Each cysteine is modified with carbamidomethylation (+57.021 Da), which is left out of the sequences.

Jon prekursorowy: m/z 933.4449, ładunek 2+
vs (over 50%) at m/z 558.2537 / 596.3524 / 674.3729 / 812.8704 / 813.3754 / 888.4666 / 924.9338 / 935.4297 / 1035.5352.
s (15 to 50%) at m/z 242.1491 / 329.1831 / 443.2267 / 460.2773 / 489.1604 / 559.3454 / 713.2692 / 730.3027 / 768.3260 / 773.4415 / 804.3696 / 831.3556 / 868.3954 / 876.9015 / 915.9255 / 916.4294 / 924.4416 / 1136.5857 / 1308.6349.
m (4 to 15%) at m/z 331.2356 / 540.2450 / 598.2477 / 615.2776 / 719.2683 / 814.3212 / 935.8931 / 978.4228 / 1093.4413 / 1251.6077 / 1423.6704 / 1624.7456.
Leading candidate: LQSNDGDTFDVDVEIAK (0.99)
Elemental formula: C79H124N20O32; Precursor error: +3.3 ppm; Cleavages seen: 14 of 16; Observed mass: 1864.875 Da; Residues the ladder does not order: I15-K17
Peak assignments:
331.2356  y3+
460.2773  y4+
559.3454  y5+
674.3729  y6+
773.4415  y7+
888.4666  y8+
1035.5352  y9+
1136.5857  y10+
1251.6077  y11+
1308.6349  y12+
1423.6704  y13+
1624.7456  y15+
812.8704  y15++
876.9015  y16++
242.1491  b2+
329.1831  b3+
443.2267  b4+
558.2537  b5+
615.2776  b6+
730.3027  b7+
831.3556  b8+
978.4228  b9+
1093.4413  b10+
804.3696  y15-NH3++
868.3954  y16-NH3++
540.2450  b5-H2O+
598.2477  b6-NH3+
713.2692  b7-NH3+
814.3212  b8-NH3+
924.4416  prec-H2O++
924.9338  prec-NH3++
813.3754  y15++ isotope

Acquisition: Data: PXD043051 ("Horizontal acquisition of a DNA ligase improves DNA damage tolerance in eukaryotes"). The sample was obtained from Adineta vaga. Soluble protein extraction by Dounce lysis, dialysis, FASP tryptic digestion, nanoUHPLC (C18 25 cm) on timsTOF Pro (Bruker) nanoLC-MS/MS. Experimental condition: material: whole animal soluble protein extract. Proteins were subjected to digestion with trypsin. Data were collected on timsTOF Pro.